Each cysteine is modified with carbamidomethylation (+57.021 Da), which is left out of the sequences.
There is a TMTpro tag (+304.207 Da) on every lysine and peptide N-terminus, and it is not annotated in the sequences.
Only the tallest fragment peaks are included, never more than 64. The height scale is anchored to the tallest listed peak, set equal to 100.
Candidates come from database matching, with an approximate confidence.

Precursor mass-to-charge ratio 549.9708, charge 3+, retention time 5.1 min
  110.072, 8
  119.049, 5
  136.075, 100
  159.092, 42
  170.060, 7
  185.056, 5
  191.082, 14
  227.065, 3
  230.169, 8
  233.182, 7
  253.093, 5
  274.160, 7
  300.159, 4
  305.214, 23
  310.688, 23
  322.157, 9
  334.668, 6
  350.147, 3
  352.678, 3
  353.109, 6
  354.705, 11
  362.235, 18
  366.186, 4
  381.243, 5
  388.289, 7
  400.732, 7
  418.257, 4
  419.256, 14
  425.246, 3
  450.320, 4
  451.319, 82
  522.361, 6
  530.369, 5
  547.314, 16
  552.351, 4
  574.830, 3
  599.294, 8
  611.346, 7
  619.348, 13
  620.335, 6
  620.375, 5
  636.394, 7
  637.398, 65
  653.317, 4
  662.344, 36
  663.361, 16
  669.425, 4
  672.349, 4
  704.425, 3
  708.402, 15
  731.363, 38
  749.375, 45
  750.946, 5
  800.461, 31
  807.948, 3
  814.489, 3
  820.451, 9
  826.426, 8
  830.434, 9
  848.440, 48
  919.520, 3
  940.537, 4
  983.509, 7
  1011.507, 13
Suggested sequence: GGQDSVYWK
Confidence in the match: 99%
Modified residues: only the fixed ones | Molecular formula: C63[13C]14H116N14[15N]4O21 | Bonds covered: 8 of 8 | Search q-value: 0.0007 | Measured neutral mass: 1646.891 Da | Specificity: one end was not made by the enzyme
Ions assigned:
136.075: imm Y
451.319: y1
637.398: y2
848.440: b6
749.375: b5
159.092: imm W
731.363: b5-H2O
662.344: b4
800.461: y3
305.214: intact tag
310.688: y2-NH3 2+
362.235: b1
547.314: b3
419.256: b2
1011.507: b7
830.434: b6-H2O
322.157: int(YW-CO)
820.451: a6
983.509: a7
400.732: y3 2+
620.375: y2-NH3
350.147: int(YW)

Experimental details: Species of origin: Homo sapiens. Digestion: trypsin. Spectra were acquired by HCD fragmentation; the instrument was Orbitrap Astral.